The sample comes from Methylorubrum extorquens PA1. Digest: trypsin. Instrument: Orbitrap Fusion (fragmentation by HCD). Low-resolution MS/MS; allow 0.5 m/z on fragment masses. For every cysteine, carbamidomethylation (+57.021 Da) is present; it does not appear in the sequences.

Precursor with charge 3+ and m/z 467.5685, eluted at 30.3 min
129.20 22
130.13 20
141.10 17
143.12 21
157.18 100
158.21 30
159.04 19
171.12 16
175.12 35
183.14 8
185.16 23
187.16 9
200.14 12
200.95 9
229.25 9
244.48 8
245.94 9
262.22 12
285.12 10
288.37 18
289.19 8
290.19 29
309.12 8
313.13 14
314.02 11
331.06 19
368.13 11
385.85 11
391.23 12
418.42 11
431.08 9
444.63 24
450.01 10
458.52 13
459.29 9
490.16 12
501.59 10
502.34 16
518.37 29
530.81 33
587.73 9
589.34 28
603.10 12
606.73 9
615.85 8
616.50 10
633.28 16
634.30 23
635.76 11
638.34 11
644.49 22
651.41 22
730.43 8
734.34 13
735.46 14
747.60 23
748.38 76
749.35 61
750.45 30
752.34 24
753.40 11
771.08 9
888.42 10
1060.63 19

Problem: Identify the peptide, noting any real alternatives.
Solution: LGGIGGGHYVAEDR 99%

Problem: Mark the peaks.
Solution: [(143.12, "a2"), (157.18, "y1-H2O"), (171.12, "b2"), (175.12, "y1"), (200.14, "a3"), (290.19, "y2"), (490.16, "y4"), (502.34, "y9^2"), (530.81, "y10^2"), (589.34, "y5"), (615.85, "y12^2"), (644.49, "y13^2"), (734.34, "y6-H2O"), (752.34, "y6"), (753.40, "y6 M+1"), (1060.63, "y10")]

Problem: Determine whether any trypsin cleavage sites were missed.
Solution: Missed sites: 0.

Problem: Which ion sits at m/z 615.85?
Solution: It is y12^2 at m/z 615.85: the last 12 residues (GIGGGHYVAEDR), charge 2+.

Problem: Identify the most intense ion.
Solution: That's y1-H2O at m/z 157.18, in other words the last residue (R), charge 1+ after loss of water.